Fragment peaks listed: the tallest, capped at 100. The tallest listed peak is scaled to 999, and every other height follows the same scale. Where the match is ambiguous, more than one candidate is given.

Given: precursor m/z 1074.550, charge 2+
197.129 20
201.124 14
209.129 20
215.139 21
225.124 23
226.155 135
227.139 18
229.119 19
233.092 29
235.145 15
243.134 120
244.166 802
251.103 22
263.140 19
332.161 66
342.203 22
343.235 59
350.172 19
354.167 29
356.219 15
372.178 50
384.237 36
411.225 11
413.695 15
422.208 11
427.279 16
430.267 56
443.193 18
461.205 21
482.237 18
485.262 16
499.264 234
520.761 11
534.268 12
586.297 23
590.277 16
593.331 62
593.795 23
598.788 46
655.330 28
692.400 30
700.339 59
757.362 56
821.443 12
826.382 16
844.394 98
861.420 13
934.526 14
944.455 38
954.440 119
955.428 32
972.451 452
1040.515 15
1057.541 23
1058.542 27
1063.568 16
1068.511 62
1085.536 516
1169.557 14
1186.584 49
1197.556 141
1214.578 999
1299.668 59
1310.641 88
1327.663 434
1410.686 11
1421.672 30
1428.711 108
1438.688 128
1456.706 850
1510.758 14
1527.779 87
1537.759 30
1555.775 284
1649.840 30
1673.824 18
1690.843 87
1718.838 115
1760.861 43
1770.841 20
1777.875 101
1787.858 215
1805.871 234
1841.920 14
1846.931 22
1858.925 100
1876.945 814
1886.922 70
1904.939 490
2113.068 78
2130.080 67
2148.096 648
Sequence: RVQDSNGSQIELEVYSVPK
Posterior probability: 0.99
Elemental formula: C92H150N26O33; Monoisotopic mass: 2147.0859 Da; Share of listed intensity explained: 94%; Bond coverage: 15 of 18; Source protein: Urea amidolyase (DUR1,2, P32528); Protein positions: 546-564; Order not shown by the fragments: R1-Q3, P18-K19
Fragment annotation: 1214.578 [b11] | 1456.706 [b13] | 1876.945 [a17] | 244.166 [y2] | 2148.096 [parent] | 1085.536 [b10] | 1904.939 [b17] | 972.451 [b9] | 1327.663 [b12] | 1555.775 [b14] | 1805.871 [b16] | 499.264 [b4] | 1787.858 [b16-18] | 1197.556 [b11-17] | 226.155 [y2-18] | 1438.688 [b13-18] | 243.134 [internal IE] | 954.440 [b9-18] | 1718.838 [b15] | 1428.711 [a13] | 1777.875 [a16] | 844.394 [b8] | 1310.641 [b12-17] | 1527.779 [a14] | 1690.843 [a15] | 1886.922 [b17-18] | 332.161 [internal VYS-18] | 1068.511 [b10-17] | 593.331 [y5] | 700.339 [b6] | 1299.668 [a12] | 343.235 [y3] | 757.362 [b7] | 430.267 [y4] | 372.178 [internal ELE] | 1186.584 [a11] | 598.788 [b11-18^2+] | 944.455 [b17-17^2+] | 384.237 [b3] | 955.428 [b9-17] | 1537.759 [b14-18] | 1649.840 [y15] | 692.400 [y6] | 354.167 [internal ELE-18] | 233.092 [internal YS-18] | 655.330 [b12-18^2+] | 1058.542 [a10 iso1] | 586.297 [b5] | 1057.541 [a10] | 225.124 [internal IE-18] | 342.203 [internal LEV] | 251.103 [internal YS] | 215.139 [internal IE-28] | 197.129 [internal VP] | 229.119 [internal EV] | 350.172 [internal VYS] | 263.140 [internal VY] | 227.139 [y2-17] | 482.237 [b4-17] | 1063.568 [y9] | 485.262 [internal IELE] | 826.382 [b8-18] | 356.219 [internal IEL] | 235.145 [internal VY-28] | 201.124 [internal EV-28] | 934.526 [y8] | 534.268 [b10-18^2+] | 821.443 [y7]

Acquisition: Sample source (organism): Saccharomyces cerevisiae. Sample details: material: affinity pull-down eluate. Enzymatic digestion was performed using trypsin. MS used: Orbitrap Fusion Lumos. Fragment peaks have been charge-reduced to 1+ wherever their charge could be determined.